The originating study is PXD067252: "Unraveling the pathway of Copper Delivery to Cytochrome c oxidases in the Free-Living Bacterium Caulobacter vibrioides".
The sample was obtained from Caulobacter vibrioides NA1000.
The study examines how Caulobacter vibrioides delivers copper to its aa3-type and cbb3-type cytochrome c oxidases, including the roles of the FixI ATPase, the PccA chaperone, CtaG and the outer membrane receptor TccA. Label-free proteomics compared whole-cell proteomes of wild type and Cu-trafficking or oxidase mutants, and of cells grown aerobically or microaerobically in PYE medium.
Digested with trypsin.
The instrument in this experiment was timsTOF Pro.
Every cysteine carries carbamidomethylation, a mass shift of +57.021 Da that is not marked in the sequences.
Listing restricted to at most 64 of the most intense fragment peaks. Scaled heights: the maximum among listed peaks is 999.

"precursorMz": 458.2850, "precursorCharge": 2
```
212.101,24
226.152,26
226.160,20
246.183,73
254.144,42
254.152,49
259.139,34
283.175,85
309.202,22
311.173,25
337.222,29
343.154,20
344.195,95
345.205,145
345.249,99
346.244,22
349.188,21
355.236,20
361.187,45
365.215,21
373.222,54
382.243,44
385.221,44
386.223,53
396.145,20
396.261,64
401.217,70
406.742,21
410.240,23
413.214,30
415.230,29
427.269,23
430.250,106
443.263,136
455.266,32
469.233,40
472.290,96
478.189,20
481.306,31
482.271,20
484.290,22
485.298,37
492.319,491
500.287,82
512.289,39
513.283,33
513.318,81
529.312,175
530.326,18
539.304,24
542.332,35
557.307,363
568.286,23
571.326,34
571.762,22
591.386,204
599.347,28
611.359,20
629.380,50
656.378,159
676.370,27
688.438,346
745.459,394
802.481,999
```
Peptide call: LGGPVFVVK, 99%
Modified residues: none
Bonds covered: 7 of 8
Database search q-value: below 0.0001
Protein match: Succinate--CoA ligase [ADP-forming] subunit beta (sucC, B8GYZ1)
Neutral mass: 914.555 Da
Stretches of unproven order: V8-K9
Peak identities: 246.18 = y2, 345.25 = y3, 492.32 = y4, 591.39 = y5, 688.44 = y6, 745.46 = y7, 802.48 = y8, 571.33 = b6, 212.10 = int GGP, 254.15 = int GPV, 311.17 = int GGPV, 344.20 = int PVF, 401.22 = int GPVF, 443.26 = int PVFV, 542.33 = int PVFVV